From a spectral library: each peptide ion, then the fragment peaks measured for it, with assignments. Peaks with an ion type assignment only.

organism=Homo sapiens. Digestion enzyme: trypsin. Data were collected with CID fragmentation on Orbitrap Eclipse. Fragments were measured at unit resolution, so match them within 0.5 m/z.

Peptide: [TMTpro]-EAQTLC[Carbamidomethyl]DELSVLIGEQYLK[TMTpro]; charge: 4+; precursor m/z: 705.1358
451.30; 100 (y1) | 452.27; 14 (y1 M+1) | 521.38; 19 (y6²⁺) | 564.41; 35 (y2) |
565.43; 7 (y2 M+1) | 633.52; 8 (b3) | 634.51; 29 (y8²⁺) | 682.97; 26 (b9²⁺) |
716.53; 7 (b4-H2O) | 726.50; 13 (b10²⁺) | 727.58; 24 (y3 or y10²⁺) | 734.40; 7 (b4) |
767.03; 64 (b11-H2O²⁺) | 784.14; 12 (y11²⁺) | 832.59; 63 (b12²⁺) | 847.52; 13 (b5) |
848.57; 15 (y12²⁺) | 889.09; 83 (b13²⁺) | 917.65; 18 (b14²⁺) | 982.18; 9 (b15²⁺) |
986.27; 24 (y14²⁺) | 1046.14; 9 (b16²⁺) | 1127.78; 47 (b17²⁺)
P(correct): 0.99

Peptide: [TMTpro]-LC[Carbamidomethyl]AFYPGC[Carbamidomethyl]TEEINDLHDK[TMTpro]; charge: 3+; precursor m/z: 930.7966
408.78; 13 (y4²⁺) | 451.31; 34 (y1) | 548.31; 22 (y2-H2O) | 566.36; 32 (y2) |
649.43; 19 (b3) | 703.40; 40 (y3) | 704.45; 14 (y3 M+1) | 796.49; 39 (b4) |
797.44; 18 (b4 M+1) | 816.58; 24 (y4) | 839.75; 17 (y11²⁺) | 913.55; 18 (y5-H2O) |
916.64; 19 (y13²⁺) | 959.50; 100 (b5) | 960.51; 38 (b5 M+1) | 998.11; 31 (y14²⁺) |
1045.62; 26 (y6) | 1071.55; 14 (y15²⁺) | 1113.32; 36 (b16²⁺) | 1171.01; 48 (b17²⁺) |
1186.99; 25 (y17²⁺)
P(correct): 0.99

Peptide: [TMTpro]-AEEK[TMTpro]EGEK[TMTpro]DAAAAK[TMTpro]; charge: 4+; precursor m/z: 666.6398
451.36; 9 (y1) | 522.39; 10 (y2) | 523.29; 3 (y2 M+1) | 593.36; 13 (y3) |
634.34; 13 (b3) | 643.77; 100 (b9³⁺) | 691.27; 30 (b7²⁺ or b11³⁺) | 714.96; 24 (b12³⁺ or y12-NH3³⁺) |
735.48; 29 (y5) | 736.50; 6 (y5 M+1) | 799.58; 6 (y10²⁺) | 850.46; 4 (y6) |
965.07; 4 (b9²⁺) | 1177.78; 15 (b5-H2O)
P(correct): 0.99

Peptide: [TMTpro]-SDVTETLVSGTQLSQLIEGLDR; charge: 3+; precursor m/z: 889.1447
290.18; 9 (y2) | 460.28; 47 (y4) | 461.28; 11 (y4 M+1) | 572.34; 9 (y10²⁺ or y5-NH3) |
589.31; 45 (y5) | 590.32; 16 (y5 M+1) | 697.84; 13 (b11²⁺) | 702.35; 30 (y6) |
703.35; 12 (y6 M+1) | 815.47; 18 (y7) | 816.52; 9 (y7 M+1) | 818.66; 62 (b13²⁺) |
836.45; 10 (b5) | 943.62; 13 (y8) | 973.71; 9 (b16-H2O²⁺) | 982.72; 100 (b16²⁺) |
1030.44; 32 (y9 or y19²⁺) | 1039.28; 71 (b17²⁺) | 1050.59; 14 (b7) | 1051.64; 9 (b7 M+1) |
1103.75; 41 (b18²⁺) | 1132.38; 22 (b19²⁺) | 1143.68; 11 (y10) | 1149.64; 43 (b8) |
1150.69; 19 (b8 M+1) | 1188.89; 46 (b20²⁺) | 1236.73; 10 (b9)
P(correct): 0.99

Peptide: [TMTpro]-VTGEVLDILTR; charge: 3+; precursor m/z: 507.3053
175.13; 5 (y1) | 276.16; 35 (y2) | 365.78; 17 (y6²⁺) | 372.28; 4 (y3-NH3) |
389.32; 39 (y3) | 390.29; 5 (y3 M+1) | 395.77; 58 (b5²⁺) | 404.30; 7 (b1) |
415.21; 6 (y7²⁺) | 452.37; 68 (b6²⁺) | 485.34; 2 (y4-NH3) | 502.36; 9 (y4) |
562.33; 2 (b3) | 566.40; 79 (b8²⁺) | 599.36; 5 (y5-H2O) | 617.39; 75 (y5) |
618.42; 14 (y5 M+1) | 622.98; 100 (b9²⁺) | 673.57; 41 (b10²⁺) | 691.44; 36 (b4) |
692.39; 6 (b4 M+1) | 712.41; 3 (y6-H2O) | 730.50; 31 (y6) | 731.48; 8 (y6 M+1) |
790.48; 37 (b5) | 791.46; 9 (b5 M+1) | 829.56; 3 (y7) | 1018.55; 8 (b7)
P(correct): 0.99

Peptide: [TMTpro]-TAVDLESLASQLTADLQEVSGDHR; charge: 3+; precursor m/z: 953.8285
312.16; 28 (y2) | 558.31; 89 (b3-H2O) | 670.34; 30 (y6) | 691.43; 84 (b4) |
766.98; 59 (b12²⁺) | 799.39; 49 (y7) | 800.29; 26 (y7 M+1) | 804.49; 26 (b5) |
817.41; 42 (b13²⁺) | 910.35; 30 (b15²⁺ or y8-NH3) | 927.39; 54 (y8) | 933.50; 46 (b6) |
1040.48; 33 (y9) | 1085.48; 39 (y20²⁺) | 1095.52; 51 (b18²⁺) | 1133.68; 26 (b8) |
1155.67; 51 (y10) | 1204.73; 65 (b9) | 1205.72; 56 (b9 M+1) | 1226.54; 46 (y11) |
1327.60; 100 (y12) | 1328.62; 28 (y12 M+1)
P(correct): 0.99